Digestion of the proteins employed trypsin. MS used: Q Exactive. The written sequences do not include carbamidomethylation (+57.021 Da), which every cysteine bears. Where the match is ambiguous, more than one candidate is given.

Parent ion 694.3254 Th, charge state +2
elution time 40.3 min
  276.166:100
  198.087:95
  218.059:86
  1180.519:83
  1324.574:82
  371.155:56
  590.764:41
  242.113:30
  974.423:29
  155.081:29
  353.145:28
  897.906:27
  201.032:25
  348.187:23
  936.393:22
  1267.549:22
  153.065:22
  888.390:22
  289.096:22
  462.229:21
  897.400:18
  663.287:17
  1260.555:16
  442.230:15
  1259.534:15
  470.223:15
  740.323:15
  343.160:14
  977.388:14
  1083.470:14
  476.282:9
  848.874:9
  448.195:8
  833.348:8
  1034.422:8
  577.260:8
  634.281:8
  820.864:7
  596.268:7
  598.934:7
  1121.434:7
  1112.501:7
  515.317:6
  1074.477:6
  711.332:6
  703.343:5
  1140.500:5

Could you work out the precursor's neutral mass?
1386.636 Da. Working: subtract the proton mass 1.00728 from the m/z, then multiply by 2.

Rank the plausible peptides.
KGEVSFYN(deam)ADTR (99%)

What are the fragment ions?
276.166,y2
974.423,y8
462.229,y4
1259.534,y11
740.323,y6
577.260,y5
1112.501,b10

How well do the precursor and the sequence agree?
Calculated m/z: 694.3281; error: -3.8 ppm.